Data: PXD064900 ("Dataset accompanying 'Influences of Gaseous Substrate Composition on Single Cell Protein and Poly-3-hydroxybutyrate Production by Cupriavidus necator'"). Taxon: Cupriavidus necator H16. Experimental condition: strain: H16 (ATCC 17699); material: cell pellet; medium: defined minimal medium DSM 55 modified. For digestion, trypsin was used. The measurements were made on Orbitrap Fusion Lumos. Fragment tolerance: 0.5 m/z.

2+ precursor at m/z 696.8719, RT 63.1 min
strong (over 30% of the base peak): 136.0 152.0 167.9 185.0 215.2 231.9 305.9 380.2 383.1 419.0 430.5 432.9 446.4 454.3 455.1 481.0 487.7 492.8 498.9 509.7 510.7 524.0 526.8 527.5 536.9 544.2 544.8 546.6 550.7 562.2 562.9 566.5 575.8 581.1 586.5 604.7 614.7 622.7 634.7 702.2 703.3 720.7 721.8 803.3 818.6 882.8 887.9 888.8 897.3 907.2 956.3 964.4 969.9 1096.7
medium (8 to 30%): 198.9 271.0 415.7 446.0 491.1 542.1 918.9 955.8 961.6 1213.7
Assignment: IESFITAGKPSDK
P(correct): 0.90
Theoretical neutral mass: 1391.7296 Da; Error: -0.3 ppm; Bond coverage: 4 of 12; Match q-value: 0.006; Organism: Cupriavidus necator
Fragment ions:
575.8  y11++
803.3  y8+
702.2  y7+
446.4  y4+
703.3  y7+ M+1
215.2  a2+